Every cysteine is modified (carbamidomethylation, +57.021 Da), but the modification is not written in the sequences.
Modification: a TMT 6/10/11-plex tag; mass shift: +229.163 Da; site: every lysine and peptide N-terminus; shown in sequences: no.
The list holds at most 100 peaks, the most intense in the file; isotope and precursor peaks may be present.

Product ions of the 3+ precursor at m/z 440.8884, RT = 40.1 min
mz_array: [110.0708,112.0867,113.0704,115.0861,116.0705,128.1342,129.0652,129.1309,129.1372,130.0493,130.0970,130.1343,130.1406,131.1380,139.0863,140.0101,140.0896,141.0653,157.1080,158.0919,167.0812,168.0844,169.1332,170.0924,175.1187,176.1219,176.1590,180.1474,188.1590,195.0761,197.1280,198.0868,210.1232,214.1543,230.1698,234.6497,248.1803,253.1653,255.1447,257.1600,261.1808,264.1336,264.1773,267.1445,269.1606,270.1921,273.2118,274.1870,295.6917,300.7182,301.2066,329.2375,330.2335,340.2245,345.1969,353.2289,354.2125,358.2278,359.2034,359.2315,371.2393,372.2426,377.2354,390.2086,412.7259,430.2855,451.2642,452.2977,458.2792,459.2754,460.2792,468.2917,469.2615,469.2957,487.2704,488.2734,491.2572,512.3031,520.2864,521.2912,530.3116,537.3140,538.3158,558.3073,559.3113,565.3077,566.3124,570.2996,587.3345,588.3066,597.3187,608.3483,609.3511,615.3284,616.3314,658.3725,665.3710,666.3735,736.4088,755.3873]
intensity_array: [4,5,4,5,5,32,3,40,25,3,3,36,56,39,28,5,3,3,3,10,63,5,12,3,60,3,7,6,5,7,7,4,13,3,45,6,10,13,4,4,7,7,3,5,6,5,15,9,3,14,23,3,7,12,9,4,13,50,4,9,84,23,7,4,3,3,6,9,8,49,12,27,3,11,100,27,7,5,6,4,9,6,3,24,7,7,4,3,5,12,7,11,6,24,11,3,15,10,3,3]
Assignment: AGEAGAS[Phospho]PPVR [confident]
Precursor mass error: -0.3 ppm
From protein: Beta-2-syntrophin (SNTB2, Q13425)
Species: Homo sapiens
Termini: one end was not made by the enzyme
Stretches of unproven order: A6-S7
Matched peaks:
| m/z | ion |
|---|---|
| 112.0867 | immonium R-NH3 |
| 128.1342 | tag reporter |
| 129.0652 | int. AG |
| 129.1309 | tag reporter |
| 129.1372 | tag reporter |
| 130.1343 | tag reporter |
| 130.1406 | tag reporter |
| 131.1380 | tag reporter |
| 157.1080 | y(1)-H2O |
| 158.0919 | y(1)-NH3 |
| 169.1332 | int. PV-CO |
| 175.1187 | y(1) |
| 176.1219 | y(1) 13C |
| 197.1280 | int. PV |
| 230.1698 | intact tag |
| 234.6497 | y(4) 2+ |
| 257.1600 | y(2)-NH3 |
| 269.1606 | y(5)-H3PO4 2+ |
| 273.2118 | a(1) |
| 274.1870 | y(2) |
| 301.2066 | b(1) |
| 330.2335 | a(2) |
| 353.2289 | y(3)-H2O |
| 354.2125 | y(3)-NH3 |
| 358.2278 | b(2) |
| 359.2315 | b(2) 13C |
| 371.2393 | y(3) |
| 372.2426 | y(3) 13C |
| 451.2642 | y(4)-NH3 |
| 459.2754 | a(3) |
| 460.2792 | a(3) 13C |
| 468.2917 | y(4) |
| 469.2615 | b(3)-H2O |
| 469.2957 | y(4) 13C |
| 487.2704 | b(3) |
| 488.2734 | b(3) 13C |
| 530.3116 | a(4) |
| 537.3140 | y(5)-H3PO4 |
| 538.3158 | y(5)-H3PO4 13C |
| 558.3073 | b(4) |
| 559.3113 | b(4) 13C |
| 587.3345 | a(5) |
| 597.3187 | b(5)-H2O |
| 608.3483 | y(6)-H3PO4 |
| 609.3511 | y(6)-H3PO4 13C |
| 615.3284 | b(5) |
| 616.3314 | b(5) 13C |
| 665.3710 | y(7)-H3PO4 |
| 666.3735 | y(7)-H3PO4 13C |
| 736.4088 | y(8)-H3PO4 |
| 755.3873 | b(7)-H3PO4 |

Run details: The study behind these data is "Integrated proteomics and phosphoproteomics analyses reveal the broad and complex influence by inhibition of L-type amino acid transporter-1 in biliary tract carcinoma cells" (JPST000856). The sample was taken from Homo sapiens. Sample details: strain: KKU-100; material: biliary tract cancer cells; extract: IMAC phosphopeptide enrichment. Proteolytic enzyme: trypsin. Acquisition was done on Q Exactive.